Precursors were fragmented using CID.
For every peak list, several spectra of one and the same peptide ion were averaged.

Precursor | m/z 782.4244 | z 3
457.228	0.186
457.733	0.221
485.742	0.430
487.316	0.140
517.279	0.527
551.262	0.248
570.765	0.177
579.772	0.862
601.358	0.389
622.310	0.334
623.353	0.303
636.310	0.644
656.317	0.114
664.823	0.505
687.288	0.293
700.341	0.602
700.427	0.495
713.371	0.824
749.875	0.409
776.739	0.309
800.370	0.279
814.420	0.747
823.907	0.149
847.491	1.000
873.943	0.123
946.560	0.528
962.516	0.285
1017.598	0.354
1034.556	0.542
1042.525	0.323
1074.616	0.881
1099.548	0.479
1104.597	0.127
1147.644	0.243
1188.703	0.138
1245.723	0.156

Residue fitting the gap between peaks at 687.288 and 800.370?
Gap 113.082: leucine or isoleucine (L/I), residue mass 113.084.

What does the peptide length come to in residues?
21 amino acid residues.

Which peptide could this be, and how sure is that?
HPWEHLLGMGLGAVFVNQLVK (confidence 99%)

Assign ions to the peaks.
- y4, 487.32
- y5, 601.36
- y6, 700.43
- y7, 847.49
- y8, 946.56
- y9, 1017.60
- y10, 1074.62
- y20++, 1104.60
- b5, 687.29
- b6, 800.37
- b7++, 457.23
- b8++, 485.74
- b9++, 551.26
- b10++, 579.77
- b11++, 636.31
- b12++, 664.82
- b13++, 700.34
- b14++, 749.88
- b10-H2O++, 570.77
- parent-NH3+++, 776.74